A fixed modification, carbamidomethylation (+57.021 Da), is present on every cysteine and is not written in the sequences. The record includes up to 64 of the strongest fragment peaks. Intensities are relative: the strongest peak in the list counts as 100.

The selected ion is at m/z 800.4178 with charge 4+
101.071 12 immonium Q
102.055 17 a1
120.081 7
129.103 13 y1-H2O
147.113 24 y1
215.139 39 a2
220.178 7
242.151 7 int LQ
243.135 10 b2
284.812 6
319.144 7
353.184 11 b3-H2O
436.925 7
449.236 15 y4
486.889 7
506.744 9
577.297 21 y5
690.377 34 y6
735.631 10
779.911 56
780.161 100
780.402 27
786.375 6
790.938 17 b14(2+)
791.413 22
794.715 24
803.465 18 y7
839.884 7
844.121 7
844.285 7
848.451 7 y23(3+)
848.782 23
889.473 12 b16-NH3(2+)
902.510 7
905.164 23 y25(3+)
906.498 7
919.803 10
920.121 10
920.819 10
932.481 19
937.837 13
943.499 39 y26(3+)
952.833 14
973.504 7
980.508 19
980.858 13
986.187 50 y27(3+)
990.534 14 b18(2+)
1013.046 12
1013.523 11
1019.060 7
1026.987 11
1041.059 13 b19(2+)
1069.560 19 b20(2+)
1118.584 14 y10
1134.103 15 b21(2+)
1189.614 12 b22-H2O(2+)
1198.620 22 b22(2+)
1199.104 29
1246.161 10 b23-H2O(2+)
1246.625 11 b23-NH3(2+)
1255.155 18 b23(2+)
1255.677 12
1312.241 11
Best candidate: ELQDGIGQRQTVVRTLNATGEEIIQQSSK
Confidence in the match: 0.99
Other contenders: none found
PTMs: none | Chemical formula: C133H228N42O49 | Precursor error: -6.9 ppm | Protein: Dystrophin (DMD, P11532) | Location: 2147-2175 | Neutral mass: 3197.642 Da | Order not shown by the fragments: E1-L2, G5-I6, G7-R14, T15-A18, Q26-S28

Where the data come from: Derived from Homo sapiens. Enzymatic digestion was performed using trypsin. Fragmentation used: HCD.